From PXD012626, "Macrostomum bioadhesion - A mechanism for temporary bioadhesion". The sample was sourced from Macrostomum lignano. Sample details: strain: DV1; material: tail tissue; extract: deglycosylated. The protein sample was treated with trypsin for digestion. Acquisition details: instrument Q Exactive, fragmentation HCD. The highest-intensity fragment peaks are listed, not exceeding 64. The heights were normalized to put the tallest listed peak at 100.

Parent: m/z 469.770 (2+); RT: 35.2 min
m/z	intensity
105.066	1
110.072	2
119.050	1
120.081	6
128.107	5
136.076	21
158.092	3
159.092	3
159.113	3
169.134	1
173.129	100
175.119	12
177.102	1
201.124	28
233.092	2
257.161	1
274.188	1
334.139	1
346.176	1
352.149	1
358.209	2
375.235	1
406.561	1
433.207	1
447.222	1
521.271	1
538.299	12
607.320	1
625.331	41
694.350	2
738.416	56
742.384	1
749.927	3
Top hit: SIISYTVR
Confidence: firm, 99%
Precursor neutral mass: 937.525 Da
Ions assigned: immonium Y = 136.076; y1-NH3 = 158.092; a2 = 173.129; y1 = 175.119; b2 = 201.124; y2-NH3 = 257.161; y2 = 274.188; SYT-H2O internal = 334.139; SYT internal = 352.149; y3-NH3 = 358.209; y3 = 375.235; y4-NH3 = 521.271; y4 = 538.299; y5-H2O = 607.320; y5 = 625.331; y6 = 738.416